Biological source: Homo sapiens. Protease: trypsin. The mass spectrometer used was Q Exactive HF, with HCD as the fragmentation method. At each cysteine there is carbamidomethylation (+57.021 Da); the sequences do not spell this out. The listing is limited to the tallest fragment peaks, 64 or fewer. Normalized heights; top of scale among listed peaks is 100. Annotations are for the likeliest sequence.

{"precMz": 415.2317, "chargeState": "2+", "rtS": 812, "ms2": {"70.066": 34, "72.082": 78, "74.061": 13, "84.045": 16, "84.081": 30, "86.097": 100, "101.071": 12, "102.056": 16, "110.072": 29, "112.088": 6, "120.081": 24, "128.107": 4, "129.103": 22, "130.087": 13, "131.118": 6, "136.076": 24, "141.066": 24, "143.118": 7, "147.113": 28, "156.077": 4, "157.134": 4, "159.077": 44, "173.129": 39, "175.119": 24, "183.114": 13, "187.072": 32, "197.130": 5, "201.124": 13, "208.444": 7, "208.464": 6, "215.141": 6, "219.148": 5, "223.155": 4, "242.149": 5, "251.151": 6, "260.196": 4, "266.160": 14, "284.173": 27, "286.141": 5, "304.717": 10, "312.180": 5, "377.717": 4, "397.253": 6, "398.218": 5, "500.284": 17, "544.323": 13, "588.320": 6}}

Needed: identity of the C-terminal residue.
Lysine, written K.

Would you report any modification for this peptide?
Nope.

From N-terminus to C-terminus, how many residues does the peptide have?
It contains 7 residues.

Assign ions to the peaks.
- y1, 147.11
- y2, 260.20
- y3, 397.25
- y4, 544.32
- b3, 286.14
- y1-H2O, 129.10
- y1-NH3, 130.09
- a1, 74.06
- internal FHI, 398.22
- immonium P, 70.07
- immonium K-NH3, 84.08
- immonium L/I, 86.10
- immonium H, 110.07
- immonium F, 120.08

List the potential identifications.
{"TPSFHIK": "very likely"}

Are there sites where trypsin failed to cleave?
None were missed.